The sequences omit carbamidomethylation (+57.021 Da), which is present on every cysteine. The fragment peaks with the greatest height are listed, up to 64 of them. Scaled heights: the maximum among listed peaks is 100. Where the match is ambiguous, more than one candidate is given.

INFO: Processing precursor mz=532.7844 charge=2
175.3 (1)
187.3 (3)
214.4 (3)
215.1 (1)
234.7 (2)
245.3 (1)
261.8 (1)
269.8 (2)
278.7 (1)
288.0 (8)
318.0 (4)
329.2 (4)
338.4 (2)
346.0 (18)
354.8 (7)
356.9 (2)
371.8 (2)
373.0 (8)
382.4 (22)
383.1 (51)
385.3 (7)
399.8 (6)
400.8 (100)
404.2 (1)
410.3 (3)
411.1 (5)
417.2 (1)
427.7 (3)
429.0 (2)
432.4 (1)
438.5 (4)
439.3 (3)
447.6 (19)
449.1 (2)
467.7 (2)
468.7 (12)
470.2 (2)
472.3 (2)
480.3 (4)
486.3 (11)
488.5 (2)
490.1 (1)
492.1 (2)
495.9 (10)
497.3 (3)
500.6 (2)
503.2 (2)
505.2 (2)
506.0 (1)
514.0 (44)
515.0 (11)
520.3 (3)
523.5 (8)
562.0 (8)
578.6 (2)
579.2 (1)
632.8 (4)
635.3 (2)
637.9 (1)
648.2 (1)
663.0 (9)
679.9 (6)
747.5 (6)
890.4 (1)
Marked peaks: 288.0 [y2 +IR], 385.3 [y3 +P], 486.3 [y4 +T], 747.5 [y6 +NF], 447.6 [y7++ +M(+15.99)], 318.0 [b3 +GIM(+15.99)]
Candidates, best first:
1. GIM(+15.99)NFTPIR [firm, 99%]
Intensity explained: 12% | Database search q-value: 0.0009 | Observed mass: 1063.554 Da

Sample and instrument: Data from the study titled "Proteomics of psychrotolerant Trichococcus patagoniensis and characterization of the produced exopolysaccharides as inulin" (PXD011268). Source species: Trichococcus patagoniensis. Sample details: strain: DSM 18806T; material: cells; treatment: growth at 30 °C; extract: French press lysate, in-gel tryptic digest; fraction: gel slice d. Proteins were digested with trypsin. Recorded with CID fragmentation (instrument: LTQ Orbitrap). Low-resolution MS/MS; allow 0.5 m/z on fragment masses.